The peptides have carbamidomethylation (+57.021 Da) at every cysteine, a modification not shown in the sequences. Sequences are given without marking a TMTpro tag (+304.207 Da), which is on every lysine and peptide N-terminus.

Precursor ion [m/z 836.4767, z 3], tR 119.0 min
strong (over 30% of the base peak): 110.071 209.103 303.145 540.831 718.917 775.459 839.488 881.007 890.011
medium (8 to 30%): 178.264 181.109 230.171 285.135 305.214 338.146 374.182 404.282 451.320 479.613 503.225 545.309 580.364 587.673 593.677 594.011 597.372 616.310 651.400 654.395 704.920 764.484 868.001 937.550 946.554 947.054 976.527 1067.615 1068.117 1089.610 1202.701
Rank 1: VEKDLNELQTLIEAHF 99%
Modifications: only the fixed ones; Calculated mass: 2506.3928 Da; Backbone bonds with an ion: 12 of 15; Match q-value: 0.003; Precursor neutral mass: 2506.408 Da; Residues the ladder does not order: E2-D4, H15-F16
Fragment ions: 303.15 (y2 +HF), 374.18 (y3 +A), 503.23 (y4 +E), 616.31 (y5 +I), 404.28 (b1 +V), 540.83 (b4^2 +EKD), 597.37 (b5^2 +L), 654.40 (b6^2 +N), 718.92 (b7^2 +E), 775.46 (b8^2 +L), 839.49 (b9^2 +Q), 890.01 (b10^2 +T), 946.55 (b11^2 +L), 1067.62 (b13^2 +IE), 285.14 (y2-H2O), 881.01 (b10-H2O^2), 937.55 (b11-H2O^2), 181.11 (int(AH-CO)), 209.10 (int(AH)), 338.15 (int(EAH)), 110.07 (imm(H)), 305.21 (intact tag), 947.05 (b11^2 isotope), 1068.12 (b13^2 isotope)

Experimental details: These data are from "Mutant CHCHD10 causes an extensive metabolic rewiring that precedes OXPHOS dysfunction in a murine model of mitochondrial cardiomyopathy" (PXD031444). Origin (species): Mus musculus. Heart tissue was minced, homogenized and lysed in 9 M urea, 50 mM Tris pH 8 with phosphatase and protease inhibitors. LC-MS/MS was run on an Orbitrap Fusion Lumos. Recorded for this sample: material: heart. Digestion was done with trypsin. Note that the data were acquired on Orbitrap Fusion Lumos with HCD fragmentation.